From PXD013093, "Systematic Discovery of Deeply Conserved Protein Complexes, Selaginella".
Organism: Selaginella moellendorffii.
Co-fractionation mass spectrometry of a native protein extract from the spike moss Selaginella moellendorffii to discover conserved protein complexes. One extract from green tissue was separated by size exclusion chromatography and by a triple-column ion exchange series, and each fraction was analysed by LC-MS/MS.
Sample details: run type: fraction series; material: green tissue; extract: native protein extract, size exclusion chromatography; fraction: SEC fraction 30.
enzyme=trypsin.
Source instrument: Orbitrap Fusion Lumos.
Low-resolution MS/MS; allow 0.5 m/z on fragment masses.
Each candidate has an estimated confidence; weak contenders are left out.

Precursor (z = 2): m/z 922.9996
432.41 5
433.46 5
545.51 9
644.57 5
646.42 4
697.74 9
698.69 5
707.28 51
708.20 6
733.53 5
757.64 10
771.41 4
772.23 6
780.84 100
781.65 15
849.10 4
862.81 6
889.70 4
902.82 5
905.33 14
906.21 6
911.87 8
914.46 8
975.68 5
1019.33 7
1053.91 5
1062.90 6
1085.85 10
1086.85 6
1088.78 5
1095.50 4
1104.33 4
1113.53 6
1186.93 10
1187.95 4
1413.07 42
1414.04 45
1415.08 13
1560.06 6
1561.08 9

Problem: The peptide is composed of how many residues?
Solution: The peptide has 17 residues.

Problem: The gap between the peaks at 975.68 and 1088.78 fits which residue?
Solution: Observed 113.10, residue mass 113.08, matched to leucine or isoleucine (L/I).

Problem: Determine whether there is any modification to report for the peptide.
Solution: Negative.

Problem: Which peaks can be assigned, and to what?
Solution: 432.41 = y4, 545.51 = y5 +L, 644.57 = y6 +V, 757.64 = y7 +I, 1085.85 = y11, 1186.93 = y12 +T, 1413.07 = y14 +PE, 707.28 = y14++, 1560.06 = y15 +F, 780.84 = y15++, 433.46 = b3 +WVF, 975.68 = b9, 1088.78 = b10 +I, 1414.04 = b13 +IVL, 914.46 = precursor-H2O++, 1086.85 = y11 iso1, 1187.95 = y12 iso1, 1415.08 = b13 iso1

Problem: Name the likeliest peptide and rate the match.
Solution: WVFPETGTGIIVLAEGR (firm)

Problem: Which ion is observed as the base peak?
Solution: What appears at m/z 780.84 is y15++, namely the last 15 residues (FPETGTGIIVLAEGR), charge 2+.

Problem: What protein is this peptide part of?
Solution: Adenosylhomocysteinase (SELMODRAFT_158886, D8SW83), residues 378 to 394.

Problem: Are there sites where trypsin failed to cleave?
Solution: None present.